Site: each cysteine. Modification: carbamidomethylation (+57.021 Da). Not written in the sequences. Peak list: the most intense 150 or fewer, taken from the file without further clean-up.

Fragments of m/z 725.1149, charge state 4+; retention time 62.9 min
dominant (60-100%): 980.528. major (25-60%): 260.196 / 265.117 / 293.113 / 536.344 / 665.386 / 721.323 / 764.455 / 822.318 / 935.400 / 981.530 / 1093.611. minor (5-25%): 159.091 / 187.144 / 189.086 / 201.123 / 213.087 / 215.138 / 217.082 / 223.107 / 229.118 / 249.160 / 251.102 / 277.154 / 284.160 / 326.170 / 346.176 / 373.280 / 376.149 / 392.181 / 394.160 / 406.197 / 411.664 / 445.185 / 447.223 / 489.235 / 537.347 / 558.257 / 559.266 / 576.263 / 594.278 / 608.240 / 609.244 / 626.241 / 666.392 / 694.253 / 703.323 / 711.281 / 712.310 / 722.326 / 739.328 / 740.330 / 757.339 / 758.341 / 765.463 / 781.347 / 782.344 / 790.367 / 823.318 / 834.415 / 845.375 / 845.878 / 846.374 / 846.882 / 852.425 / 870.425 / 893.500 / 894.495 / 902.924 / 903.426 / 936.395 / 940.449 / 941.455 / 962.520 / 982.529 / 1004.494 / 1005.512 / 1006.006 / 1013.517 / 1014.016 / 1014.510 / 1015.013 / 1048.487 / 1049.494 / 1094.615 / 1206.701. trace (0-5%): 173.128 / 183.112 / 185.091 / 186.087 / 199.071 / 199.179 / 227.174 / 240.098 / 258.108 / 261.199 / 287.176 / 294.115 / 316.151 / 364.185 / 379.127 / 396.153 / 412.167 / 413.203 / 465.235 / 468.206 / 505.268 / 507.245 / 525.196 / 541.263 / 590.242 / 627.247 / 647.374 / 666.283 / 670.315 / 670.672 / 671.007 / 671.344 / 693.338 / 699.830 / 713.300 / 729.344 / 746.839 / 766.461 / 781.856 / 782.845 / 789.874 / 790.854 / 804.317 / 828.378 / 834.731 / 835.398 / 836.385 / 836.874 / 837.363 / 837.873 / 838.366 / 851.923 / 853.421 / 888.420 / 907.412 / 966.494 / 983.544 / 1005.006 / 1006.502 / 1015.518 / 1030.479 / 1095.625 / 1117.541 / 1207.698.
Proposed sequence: YETLSYLPDLSQEQLLSEVEYLLK and an aluminium ion in place of three protons (+23.958 Da), position not fixed by the fragments (90%)
Assigned peaks: 173.128 = internal LS-CO | 183.112 = internal LS-H2O | 187.144 = y3^2 | 189.086 = internal SE-CO | 199.071 = internal SE-H2O | 199.179 = internal LL-CO | 201.123 = internal LS | 215.138 = internal TL | 217.082 = internal SE | 223.107 = internal SY-CO | 227.174 = internal LL | 229.118 = internal EV | 240.098 = internal QE-H2O | 249.160 = internal YL-CO | 251.102 = internal SY | 258.108 = internal QE | 260.196 = y2 | 261.199 = y2 iso1 | 265.117 = a2 | 277.154 = internal YL | 293.113 = b2 | 294.115 = b2 iso1 | 316.151 = internal SEV | 346.176 = internal LSY-H2O | 364.185 = internal LSY | 373.280 = y3 | 376.149 = b3-H2O | 392.181 = internal VEY | 394.160 = b3 | 406.197 = internal EYL | 465.235 = internal TLSY | 489.235 = b4-H2O | 505.268 = internal VEYL | 507.245 = b4 | 536.344 = y4 | 537.347 = y4 iso1 | 576.263 = b5-H2O | 594.278 = b5 | 647.374 = y5-H2O | 665.386 = y5 | 666.392 = y5 iso1 | 729.344 = a6 | 739.328 = b6-H2O | 740.330 = b6-H2O iso1 | 757.339 = b6 | 758.341 = b6 iso1 | 764.455 = y6 | 765.463 = y6 iso1 | 766.461 = y6 iso2 | 870.425 = b7 | 893.500 = y7 | 962.520 = y8-H2O | 980.528 = y8 | 981.530 = y8 iso1 | 982.529 = y8 iso2 | 1014.510 = y17^2 | 1015.013 = y17^2 iso1 | 1015.518 = y17^2 iso2 | 1093.611 = y9 | 1094.615 = y9 iso1 | 1095.625 = y9 iso2 | 1206.701 = y10 | 1207.698 = y10 iso1

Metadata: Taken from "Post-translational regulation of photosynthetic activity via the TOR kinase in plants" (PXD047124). The specimen is from Nicotiana benthamiana. Experimental condition: material: leaf; treatment: biotin labelling; time: 30 min; extract: streptavidin enrichment of biotinylated proteins. Digestion of the proteins employed trypsin. Tandem mass spectra were obtained on Q Exactive by means of HCD fragmentation.